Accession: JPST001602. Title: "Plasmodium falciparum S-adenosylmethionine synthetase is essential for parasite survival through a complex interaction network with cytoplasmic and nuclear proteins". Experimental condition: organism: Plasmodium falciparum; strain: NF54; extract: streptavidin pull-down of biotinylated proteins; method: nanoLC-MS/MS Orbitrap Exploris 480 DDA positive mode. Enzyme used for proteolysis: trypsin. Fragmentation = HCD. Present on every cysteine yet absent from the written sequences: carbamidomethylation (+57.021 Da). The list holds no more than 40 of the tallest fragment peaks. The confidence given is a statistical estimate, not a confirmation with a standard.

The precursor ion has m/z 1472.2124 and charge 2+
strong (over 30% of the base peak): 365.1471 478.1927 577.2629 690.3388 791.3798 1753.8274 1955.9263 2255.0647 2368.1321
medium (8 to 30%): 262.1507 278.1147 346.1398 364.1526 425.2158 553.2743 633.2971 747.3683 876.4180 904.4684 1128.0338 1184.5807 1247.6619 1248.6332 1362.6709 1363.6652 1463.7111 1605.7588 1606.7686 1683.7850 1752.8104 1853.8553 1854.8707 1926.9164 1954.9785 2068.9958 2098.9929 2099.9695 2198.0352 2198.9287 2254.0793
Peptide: [+42.0106]-ASYNVLGELTTFNEDETIITHQYSR
Est. probability: 99%
Mods: acetylation on the N-terminus | Cleavages seen: 17 of 24 | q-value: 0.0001 | Neutral mass: 2942.410 Da | Order taken from the database: A1-Y3, L9-T10, N13-E14, E16-I18, S24-R25
Peak annotations:
m/z 577.2629: b5
m/z 478.1927: b4
m/z 690.3388: b6
m/z 365.1471: SYN internal
m/z 791.3798: y6
m/z 1753.8274: y14 13C
m/z 364.1526: b3
m/z 904.4684: y7
m/z 1606.7686: y13 13C
m/z 1854.8707: y15 13C
m/z 346.1398: b3-H2O
m/z 553.2743: y4
m/z 1605.7588: y13
m/z 876.4180: b8
m/z 425.2158: y3
m/z 1752.8104: y14
m/z 1853.8553: y15
m/z 747.3683: b7
m/z 1463.7111: prec-NH3++
m/z 2254.0793: b20
m/z 1363.6652: y23-NH3++
m/z 1362.6709: y11
m/z 1247.6619: y10
m/z 262.1507: y2
m/z 278.1147: YN internal